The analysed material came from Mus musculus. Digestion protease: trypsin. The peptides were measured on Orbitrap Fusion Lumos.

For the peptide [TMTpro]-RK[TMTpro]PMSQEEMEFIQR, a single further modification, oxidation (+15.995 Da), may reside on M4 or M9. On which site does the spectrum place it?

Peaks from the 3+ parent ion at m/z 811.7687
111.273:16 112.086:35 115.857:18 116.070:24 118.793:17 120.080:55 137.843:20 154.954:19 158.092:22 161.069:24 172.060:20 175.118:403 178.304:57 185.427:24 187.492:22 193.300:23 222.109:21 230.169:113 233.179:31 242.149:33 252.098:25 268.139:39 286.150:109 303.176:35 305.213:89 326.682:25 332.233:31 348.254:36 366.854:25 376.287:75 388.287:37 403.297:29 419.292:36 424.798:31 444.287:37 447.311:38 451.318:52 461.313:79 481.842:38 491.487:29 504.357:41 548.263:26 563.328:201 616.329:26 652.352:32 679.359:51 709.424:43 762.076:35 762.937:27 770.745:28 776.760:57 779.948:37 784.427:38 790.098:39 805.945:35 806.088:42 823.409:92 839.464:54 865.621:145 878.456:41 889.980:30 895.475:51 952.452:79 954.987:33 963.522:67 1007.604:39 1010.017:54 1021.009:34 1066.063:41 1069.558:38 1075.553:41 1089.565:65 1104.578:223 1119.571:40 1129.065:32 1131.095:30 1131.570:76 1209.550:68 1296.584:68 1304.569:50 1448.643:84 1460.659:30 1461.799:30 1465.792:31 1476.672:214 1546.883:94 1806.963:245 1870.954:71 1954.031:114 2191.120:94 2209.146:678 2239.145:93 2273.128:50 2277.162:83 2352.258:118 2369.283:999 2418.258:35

Compatible with y6 at 823.409, y7 at 952.452 and y10 at 1296.584: M4. Not compatible: M9. The answer is M4, corresponding to [TMTpro]-RK[TMTpro]PM[Oxidation]SQEEMEFIQR.

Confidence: confident
Peak identities:
175.118  y1
1806.963  b10-CH4SO
1476.672  y12-CH4SO
563.328  y4
865.621  a2
1954.031  b11-CH4SO
286.150  y2-NH3
1546.883  b8-CH4SO
823.409  y6
305.213  tag ion
952.452  y7
461.313  b1
1870.954  b10
1296.584  y10
1209.550  y9
120.080  imm(F)
806.088  precursor-NH3³⁺
1066.063  b12²⁺
447.311  b2²⁺
112.086  imm(R-NH3)
303.176  y2
805.945  b8²⁺
158.092  y1-NH3